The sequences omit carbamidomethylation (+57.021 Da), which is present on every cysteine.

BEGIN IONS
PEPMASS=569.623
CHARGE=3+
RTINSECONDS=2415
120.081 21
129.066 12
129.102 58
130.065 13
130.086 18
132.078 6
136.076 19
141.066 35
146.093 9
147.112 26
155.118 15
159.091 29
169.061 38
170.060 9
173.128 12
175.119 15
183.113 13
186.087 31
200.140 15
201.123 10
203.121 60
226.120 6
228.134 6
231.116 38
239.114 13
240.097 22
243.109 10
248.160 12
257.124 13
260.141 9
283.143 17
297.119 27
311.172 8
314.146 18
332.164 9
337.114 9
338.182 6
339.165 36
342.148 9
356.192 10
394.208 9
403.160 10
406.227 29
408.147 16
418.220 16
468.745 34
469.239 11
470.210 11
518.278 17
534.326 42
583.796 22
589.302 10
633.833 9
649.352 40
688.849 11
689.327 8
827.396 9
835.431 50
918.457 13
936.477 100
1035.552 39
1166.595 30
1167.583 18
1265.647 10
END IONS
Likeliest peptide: ANQQVMVTWDKGTTK
Reliability: secure
Other candidates: none in contention
Modifications: none | Formula: C73H119N21O24S | Theoretical neutral mass: 1705.8458 Da | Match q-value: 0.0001 | Protein's organism: Dreissena polymorpha | Stretches of unproven order: A1-N2, G12-T13
Peak annotations:
y1-H2O: 129.102
y1-NH3: 130.086
y1: 147.112
immonium W: 159.091
b2-NH3: 169.061
internal VT-CO: 173.128
internal VT-H2O: 183.113
b2: 186.087
internal QV-CO: 200.140
internal VT: 201.123
internal VM-CO: 203.121
internal QV: 228.134
internal VM: 231.116
internal NQ: 243.109
y2: 248.160
internal QQ: 257.124
b3-NH3: 297.119
b3: 314.146
internal MVT: 332.164
internal QQV: 356.192
internal TWD: 403.160
y4: 406.227
y7 2+: 418.220
y8 2+: 468.745
y9 2+: 518.278
y5: 534.326
y10 2+: 583.796
y6: 649.352
y12-NH3 2+: 688.849
y7: 835.431
y8-H2O: 918.457
y8: 936.477
y9: 1035.552
y10: 1166.595
y11: 1265.647

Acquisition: Taxon: Dreissena polymorpha. The peptides result from digestion with trypsin. Recorded on Q Exactive HF.